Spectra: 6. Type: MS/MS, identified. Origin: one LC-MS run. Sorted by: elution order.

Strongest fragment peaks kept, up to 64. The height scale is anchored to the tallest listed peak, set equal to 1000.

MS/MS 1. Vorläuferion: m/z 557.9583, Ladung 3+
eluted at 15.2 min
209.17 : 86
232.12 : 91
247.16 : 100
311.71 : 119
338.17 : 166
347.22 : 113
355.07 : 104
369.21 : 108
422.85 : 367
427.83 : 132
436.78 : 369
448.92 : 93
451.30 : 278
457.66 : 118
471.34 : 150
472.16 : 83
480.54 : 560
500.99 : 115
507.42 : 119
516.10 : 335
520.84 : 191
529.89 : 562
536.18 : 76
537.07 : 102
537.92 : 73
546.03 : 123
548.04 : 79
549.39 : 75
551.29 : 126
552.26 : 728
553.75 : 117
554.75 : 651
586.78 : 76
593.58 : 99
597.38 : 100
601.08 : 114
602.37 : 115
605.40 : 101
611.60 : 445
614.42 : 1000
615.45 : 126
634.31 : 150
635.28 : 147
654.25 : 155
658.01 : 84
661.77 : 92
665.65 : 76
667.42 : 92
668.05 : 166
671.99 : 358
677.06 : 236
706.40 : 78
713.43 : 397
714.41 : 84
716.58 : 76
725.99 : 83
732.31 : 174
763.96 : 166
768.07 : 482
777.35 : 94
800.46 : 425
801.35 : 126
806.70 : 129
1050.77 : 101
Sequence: HARKESYSVYIYR
Reliability: firm
Fragment matches: {"y4": 614.42, "parent-H2O³⁺": 552.26, "b9²⁺": 529.89, "b8²⁺": 480.54, "y12²⁺": 768.07, "b10²⁺": 611.60, "y6": 800.46, "y5": 713.43, "b7²⁺": 436.78, "y3": 451.30, "b9-H2O²⁺": 520.84, "y11²⁺": 732.31, "b11²⁺": 668.05, "y2": 338.17, "y10²⁺": 654.25, "b8-H2O²⁺": 471.34, "b7-H2O²⁺": 427.83, "y6 13C": 801.35, "y4 13C": 615.45, "b5²⁺": 311.71, "b10-H2O²⁺": 602.37, "b3-H2O": 347.22, "b6²⁺": 355.07, "b4²⁺": 247.16, "b2": 209.17, "y5 13C": 714.41}

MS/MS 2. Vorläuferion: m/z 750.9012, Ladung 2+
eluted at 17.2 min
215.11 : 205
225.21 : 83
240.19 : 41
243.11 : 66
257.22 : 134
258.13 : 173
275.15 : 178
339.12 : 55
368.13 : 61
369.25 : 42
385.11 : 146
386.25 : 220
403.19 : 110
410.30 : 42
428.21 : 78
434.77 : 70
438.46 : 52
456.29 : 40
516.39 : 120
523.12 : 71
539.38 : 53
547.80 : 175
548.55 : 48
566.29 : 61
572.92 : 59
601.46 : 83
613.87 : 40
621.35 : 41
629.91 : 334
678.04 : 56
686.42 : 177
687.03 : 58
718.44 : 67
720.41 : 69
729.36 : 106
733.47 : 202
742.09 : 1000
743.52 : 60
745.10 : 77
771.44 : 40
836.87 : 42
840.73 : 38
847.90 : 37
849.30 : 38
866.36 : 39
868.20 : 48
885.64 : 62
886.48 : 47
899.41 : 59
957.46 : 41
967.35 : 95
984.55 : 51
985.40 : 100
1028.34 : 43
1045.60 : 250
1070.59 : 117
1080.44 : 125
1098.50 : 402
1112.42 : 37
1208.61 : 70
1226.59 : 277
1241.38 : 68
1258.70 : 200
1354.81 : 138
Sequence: ELGGVC[Carbamidomethyl]NRVIQQK
Reliability: firm
Fragment matches: {"parent-H2O²⁺": 742.09, "b10": 1098.50, "y11²⁺": 629.91, "b11": 1226.59, "y8": 1045.60, "y6²⁺ or y3-NH3": 386.25, "a2": 215.11, "y11": 1258.70, "y2": 275.15, "y12²⁺": 686.42, "y2-NH3": 258.13, "y3-H2O": 385.11, "b12": 1354.81, "y2-H2O": 257.22, "b10-H2O": 1080.44, "y4": 516.39, "a10": 1070.59, "y3": 403.19, "b9": 985.40, "b9-H2O": 967.35, "b2-H2O": 225.21, "y10²⁺": 601.46, "a5": 428.21, "b11-H2O": 1208.61, "b2": 243.11, "y7": 885.64, "y9²⁺": 572.92, "b4-H2O": 339.12, "a9": 957.46, "y6": 771.44, "b5": 456.29}

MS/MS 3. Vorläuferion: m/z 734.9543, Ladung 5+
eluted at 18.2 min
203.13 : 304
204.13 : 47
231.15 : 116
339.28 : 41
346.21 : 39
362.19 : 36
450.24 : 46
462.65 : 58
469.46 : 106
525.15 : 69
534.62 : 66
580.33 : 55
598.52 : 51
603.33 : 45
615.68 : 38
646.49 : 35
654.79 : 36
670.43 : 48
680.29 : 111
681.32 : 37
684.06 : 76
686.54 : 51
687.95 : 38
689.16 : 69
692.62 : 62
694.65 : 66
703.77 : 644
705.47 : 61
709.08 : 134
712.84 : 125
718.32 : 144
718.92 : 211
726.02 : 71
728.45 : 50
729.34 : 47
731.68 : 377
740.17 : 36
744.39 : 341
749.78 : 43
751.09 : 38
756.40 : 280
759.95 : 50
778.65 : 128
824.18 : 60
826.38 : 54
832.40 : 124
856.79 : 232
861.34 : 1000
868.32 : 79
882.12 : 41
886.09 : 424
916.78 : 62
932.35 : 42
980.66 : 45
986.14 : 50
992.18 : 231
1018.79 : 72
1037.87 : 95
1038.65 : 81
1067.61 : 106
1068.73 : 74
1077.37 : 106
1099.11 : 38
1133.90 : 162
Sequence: MVDSKHPEYDHEKPDQSEIPLQSGTNKFASQK
Reliability: firm
Fragment matches: {"y13²⁺": 703.77, "parent-H2O⁵⁺": 731.68, "a2": 203.13, "b19³⁺": 756.40, "y26³⁺": 992.18, "b19²⁺": 1133.90, "b18³⁺": 718.32, "b2": 231.15, "b6-H2O": 680.29, "y10": 1067.61, "b18²⁺": 1077.37, "y27³⁺ or y19²⁺": 1037.87, "y10 13C": 1068.73, "y5": 580.33, "y14²⁺": 759.95, "b3": 346.21, "y3": 362.19}

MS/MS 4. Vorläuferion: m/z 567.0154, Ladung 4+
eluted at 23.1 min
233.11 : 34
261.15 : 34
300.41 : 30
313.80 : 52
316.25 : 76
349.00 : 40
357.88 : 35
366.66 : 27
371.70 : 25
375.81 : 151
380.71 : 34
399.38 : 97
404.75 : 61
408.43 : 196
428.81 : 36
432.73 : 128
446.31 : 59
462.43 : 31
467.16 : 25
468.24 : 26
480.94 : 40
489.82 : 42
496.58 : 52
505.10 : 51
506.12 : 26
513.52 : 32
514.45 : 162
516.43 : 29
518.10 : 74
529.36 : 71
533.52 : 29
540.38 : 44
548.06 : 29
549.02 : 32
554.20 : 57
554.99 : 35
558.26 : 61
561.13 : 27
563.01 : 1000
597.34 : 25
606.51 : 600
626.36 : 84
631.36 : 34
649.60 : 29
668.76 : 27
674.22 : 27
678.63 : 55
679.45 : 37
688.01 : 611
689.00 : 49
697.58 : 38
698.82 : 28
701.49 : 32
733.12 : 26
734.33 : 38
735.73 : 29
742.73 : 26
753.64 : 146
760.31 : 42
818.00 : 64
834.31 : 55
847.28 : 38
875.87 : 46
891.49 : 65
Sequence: HSKYDEMYSPYLGSFRER
Reliability: firm
Fragment matches: {"y11²⁺": 688.01, "y10²⁺": 606.51, "y8²⁺": 514.45, "y12²⁺": 753.64, "y7²⁺": 432.73, "b7": 891.49, "b6": 760.31, "b5": 631.36}

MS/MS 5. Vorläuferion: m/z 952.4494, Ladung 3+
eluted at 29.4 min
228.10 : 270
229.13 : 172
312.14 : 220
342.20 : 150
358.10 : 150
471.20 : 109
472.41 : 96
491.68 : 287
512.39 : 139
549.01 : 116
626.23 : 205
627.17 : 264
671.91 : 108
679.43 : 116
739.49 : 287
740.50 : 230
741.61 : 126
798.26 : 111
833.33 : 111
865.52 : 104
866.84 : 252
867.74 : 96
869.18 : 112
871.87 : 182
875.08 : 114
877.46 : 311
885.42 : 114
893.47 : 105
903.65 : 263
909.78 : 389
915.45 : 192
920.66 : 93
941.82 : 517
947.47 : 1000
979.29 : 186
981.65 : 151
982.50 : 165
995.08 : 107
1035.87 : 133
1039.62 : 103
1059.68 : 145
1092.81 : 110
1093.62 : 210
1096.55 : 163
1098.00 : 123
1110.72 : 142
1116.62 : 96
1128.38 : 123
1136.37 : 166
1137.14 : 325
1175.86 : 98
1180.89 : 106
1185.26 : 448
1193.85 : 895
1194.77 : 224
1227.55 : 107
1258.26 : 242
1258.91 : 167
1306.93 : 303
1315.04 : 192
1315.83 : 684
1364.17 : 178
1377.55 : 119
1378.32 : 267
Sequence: LNNENSDLNRSLEEMDNQLNSLHR
Reliability: firm
Fragment matches: {"y6": 739.49, "b2": 228.10, "y2": 312.14, "y5": 626.23, "y22²⁺": 1315.04, "y19²⁺": 1136.37, "y9": 1096.55, "y8": 981.65, "b3": 342.20, "y4": 512.39, "y9²⁺": 549.01, "y18²⁺": 1092.81, "b4": 471.20, "y10": 1227.55, "b17²⁺": 995.08}

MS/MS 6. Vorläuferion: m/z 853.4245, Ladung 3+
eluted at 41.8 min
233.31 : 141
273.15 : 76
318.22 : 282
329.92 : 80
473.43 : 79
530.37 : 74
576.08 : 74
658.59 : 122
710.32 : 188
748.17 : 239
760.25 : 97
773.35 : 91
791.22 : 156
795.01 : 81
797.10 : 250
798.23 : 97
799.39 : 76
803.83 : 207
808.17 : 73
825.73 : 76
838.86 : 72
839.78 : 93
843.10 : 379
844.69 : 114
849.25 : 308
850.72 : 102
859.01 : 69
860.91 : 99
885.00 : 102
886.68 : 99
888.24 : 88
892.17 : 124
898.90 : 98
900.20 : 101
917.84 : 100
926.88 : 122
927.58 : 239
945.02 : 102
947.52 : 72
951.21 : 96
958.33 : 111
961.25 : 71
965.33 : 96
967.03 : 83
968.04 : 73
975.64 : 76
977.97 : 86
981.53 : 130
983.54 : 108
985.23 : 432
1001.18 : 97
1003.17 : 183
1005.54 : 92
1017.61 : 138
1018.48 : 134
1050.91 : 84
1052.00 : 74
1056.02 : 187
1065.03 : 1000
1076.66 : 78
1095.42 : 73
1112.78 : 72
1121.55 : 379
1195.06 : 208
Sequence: GIFIC[Carbamidomethyl]DGSQHEADELIDKLIER
Reliability: good
Fragment matches: {"b3": 318.22, "y20²⁺": 1195.06, "y18³⁺": 710.32, "y13²⁺": 791.22, "y8-H2O": 981.53, "y5 or b12²⁺": 658.59, "y16²⁺": 926.88, "y7": 886.68, "y15²⁺": 898.90, "b17²⁺": 951.21, "y6": 773.35, "y5²⁺": 329.92, "y17-H2O²⁺": 975.64, "y4": 530.37}

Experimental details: The sample was prepared from Caenorhabditis elegans. Sample conditions: strain: N2; genotype: wild type; material: whole worms; time: young adult; extract: amyloid enrichment (water-recovered, NaCl-precipitated insoluble fraction). The peptides come from proteins digested with trypsin. Instrument and fragmentation method: Orbitrap Fusion Lumos, HCD. Expect fragment mass errors of up to 0.5 m/z.